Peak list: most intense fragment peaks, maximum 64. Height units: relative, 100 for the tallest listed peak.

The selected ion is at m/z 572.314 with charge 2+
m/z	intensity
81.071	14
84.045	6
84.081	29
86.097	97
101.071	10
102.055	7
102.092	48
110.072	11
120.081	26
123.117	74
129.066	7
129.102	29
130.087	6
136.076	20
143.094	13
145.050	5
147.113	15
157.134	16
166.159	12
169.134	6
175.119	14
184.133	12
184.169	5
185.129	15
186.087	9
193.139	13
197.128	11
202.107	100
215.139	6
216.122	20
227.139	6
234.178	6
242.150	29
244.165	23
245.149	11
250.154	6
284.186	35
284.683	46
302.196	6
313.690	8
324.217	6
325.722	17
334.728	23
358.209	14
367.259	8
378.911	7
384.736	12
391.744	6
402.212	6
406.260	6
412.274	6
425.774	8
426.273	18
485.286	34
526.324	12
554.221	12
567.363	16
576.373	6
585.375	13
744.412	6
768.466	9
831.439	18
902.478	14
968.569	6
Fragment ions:
- y1 +K, 147.113
- y2 +P, 244.165
- y3 +N, 358.209
- y6 +C(cam)LL, 744.412
- y7 +S, 831.439
- y8 +A, 902.478
- b2 +GA, 129.066
- b3 +L, 242.150
- y1-H2O, 129.102
- y1-NH3, 130.087
- y2-NH3, 227.139
- a2, 101.071
- Imm-K-NH3, 84.081
- Imm-L/I, 86.097
ID: GALASC(cam)LLNPK
Confidence: confident, 99%
Modified residues: carbamidomethylation on C6 | Chemical formula: C49H86N14O15S | Monoisotopic mass: 1142.6118 Da | Matched intensity: 27% | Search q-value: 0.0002 | From protein: Violaxanthin de-epoxidase, chloroplast (VDE, D7FY70) | Position in protein: 70-80 | Species: Ectocarpus siliculosus | Precursor neutral mass: 1142.613 Da

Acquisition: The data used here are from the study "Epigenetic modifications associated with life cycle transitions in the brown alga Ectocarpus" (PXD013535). Sample organism: Ectocarpus siliculosus. Experimental condition: strain: Ec32; material: histones from isolated nuclei; extract: acid-extracted histones, SDS-PAGE gel band, protease digest. The protease here was trypsin. The spectra come from Q Exactive HF-X, and fragmentation was by HCD.